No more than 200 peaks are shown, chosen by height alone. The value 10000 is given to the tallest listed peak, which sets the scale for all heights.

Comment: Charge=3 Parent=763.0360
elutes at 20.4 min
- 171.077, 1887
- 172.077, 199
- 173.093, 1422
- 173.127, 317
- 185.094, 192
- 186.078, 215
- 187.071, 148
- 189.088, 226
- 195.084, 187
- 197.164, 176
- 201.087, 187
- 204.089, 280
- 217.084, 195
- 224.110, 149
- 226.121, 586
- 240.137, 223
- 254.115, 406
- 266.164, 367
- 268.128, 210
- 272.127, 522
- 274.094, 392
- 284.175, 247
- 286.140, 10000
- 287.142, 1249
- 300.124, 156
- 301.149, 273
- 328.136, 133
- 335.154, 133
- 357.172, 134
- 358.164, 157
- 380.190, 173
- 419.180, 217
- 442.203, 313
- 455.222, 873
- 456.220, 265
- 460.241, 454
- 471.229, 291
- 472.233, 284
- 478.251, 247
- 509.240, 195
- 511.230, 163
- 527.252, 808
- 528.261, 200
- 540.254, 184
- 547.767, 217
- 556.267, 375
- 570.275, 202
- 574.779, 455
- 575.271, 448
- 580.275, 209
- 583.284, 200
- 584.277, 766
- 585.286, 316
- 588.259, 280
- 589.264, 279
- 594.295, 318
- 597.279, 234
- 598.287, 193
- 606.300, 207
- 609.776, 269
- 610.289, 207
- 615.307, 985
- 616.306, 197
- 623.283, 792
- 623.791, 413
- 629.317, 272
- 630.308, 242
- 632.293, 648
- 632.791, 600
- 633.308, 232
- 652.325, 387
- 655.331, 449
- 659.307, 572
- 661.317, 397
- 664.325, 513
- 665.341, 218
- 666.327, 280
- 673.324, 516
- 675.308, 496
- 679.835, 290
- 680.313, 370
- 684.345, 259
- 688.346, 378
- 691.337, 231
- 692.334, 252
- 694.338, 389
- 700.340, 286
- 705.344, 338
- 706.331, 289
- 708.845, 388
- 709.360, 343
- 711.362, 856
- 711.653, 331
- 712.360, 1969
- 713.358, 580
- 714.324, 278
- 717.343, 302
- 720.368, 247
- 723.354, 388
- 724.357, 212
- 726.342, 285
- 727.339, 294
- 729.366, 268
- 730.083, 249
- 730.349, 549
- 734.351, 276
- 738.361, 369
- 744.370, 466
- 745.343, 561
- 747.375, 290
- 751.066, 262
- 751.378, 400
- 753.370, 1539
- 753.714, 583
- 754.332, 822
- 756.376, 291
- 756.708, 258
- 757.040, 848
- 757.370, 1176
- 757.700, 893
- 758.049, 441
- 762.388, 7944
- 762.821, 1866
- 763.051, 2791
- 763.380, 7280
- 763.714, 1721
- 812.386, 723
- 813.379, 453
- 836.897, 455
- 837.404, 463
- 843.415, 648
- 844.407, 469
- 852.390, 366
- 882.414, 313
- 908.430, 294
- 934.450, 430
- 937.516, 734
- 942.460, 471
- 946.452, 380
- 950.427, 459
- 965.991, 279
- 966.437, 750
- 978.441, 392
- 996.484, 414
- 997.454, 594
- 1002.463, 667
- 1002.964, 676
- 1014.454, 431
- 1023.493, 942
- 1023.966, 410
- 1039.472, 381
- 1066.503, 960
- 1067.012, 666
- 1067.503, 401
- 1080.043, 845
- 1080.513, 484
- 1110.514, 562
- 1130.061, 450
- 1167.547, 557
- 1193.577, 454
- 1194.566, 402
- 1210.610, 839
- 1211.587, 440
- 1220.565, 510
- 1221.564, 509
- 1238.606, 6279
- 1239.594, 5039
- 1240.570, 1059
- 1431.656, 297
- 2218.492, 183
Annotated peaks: y2 284.18 | b4-NH3 455.22 | y4-H2O 460.24 | y4 478.25 | y5 615.31 | y5 M+1 616.31 | y12-H2O++ 652.33 | y12++ 661.32 | b12++ 673.32 | b6 700.34 | b13-NH3++ 714.32 | y6 730.35 | prec-H2O+++ 757.04 | prec-H2O+++ M+1 757.37 | prec-H2O+++ M+2 757.70 | b15++ 836.90 | b15++ M+1 837.40 | y7 843.42 | y16++ 908.43 | b8 966.44 | b18++ 1002.46 | b18++ M+1 1002.96 | y18-H2O++ 1014.45 | b19++ 1066.50 | b19++ M+1 1067.01 | y11 1193.58
Proposed sequence: KLDDDLEHQGGHVLDHGHKH
Match confidence: 0.90
Alternatives: -
PTMs: none
Elemental formula: C97H147N33O32
Precursor mass error: -1.2 ppm
Intensity explained: 13%
Bonds covered: 11 of 19
Stretches of unproven order: K1-D4, D5-L6, E7-H8, G10-H12, G17-H18

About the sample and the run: The analysed material came from Homo sapiens. Sample details: material: blood serum; clinical group: healthy; extract: endogenous peptides (below 10 kDa ultrafiltrate, C18 desalted). Undigested sample; no protease applied. Measured on Q Exactive HF.